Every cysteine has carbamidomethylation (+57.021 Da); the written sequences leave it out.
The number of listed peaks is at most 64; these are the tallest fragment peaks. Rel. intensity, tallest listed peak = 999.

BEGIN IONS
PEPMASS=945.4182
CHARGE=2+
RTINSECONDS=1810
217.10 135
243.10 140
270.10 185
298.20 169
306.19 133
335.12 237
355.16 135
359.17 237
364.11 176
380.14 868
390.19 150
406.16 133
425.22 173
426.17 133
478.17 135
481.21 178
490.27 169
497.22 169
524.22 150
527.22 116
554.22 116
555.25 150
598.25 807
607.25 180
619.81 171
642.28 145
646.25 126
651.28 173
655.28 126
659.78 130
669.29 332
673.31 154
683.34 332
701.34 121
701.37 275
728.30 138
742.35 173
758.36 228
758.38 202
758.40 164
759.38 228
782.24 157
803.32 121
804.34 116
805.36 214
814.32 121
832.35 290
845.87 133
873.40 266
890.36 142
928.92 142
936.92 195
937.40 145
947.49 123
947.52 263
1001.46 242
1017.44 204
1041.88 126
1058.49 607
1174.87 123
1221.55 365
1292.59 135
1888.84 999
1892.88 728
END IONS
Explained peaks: y5 = 490.27, y7 = 701.37, y8 = 758.38, y9 = 873.40, y10 = 1001.46, y11 = 1058.49, y12 = 1221.55, y13 = 1292.59, b3 = 380.14, b5 = 598.25, b6 = 669.29, b7 = 832.35, b9 = 1017.44, y7-H2O = 683.34, y14-H2O^2+ = 673.31, b6-H2O = 651.28, precursor-NH3^2+ = 936.92, int. DYF = 426.17, int. PNGQGT = 555.25
Best match: TDYFAAYGQDGPNGQGTK
Estimated confidence: 99%
Mods: none
Chemical formula: C82H116N22O30
Protein match: Secreted protease sapA (sapA, A0A0H3C6K3)
Observed mass: 1888.822 Da
Order not shown by the fragments: T1-Y3, F4-A5, P12-N13, G14-K18

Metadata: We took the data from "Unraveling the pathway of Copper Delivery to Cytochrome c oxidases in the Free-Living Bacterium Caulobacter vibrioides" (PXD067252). This sample is of Caulobacter vibrioides NA1000 origin. Sample conditions: strain: NA1000; material: whole cells. Proteins were subjected to digestion with trypsin. Source instrument: timsTOF Pro.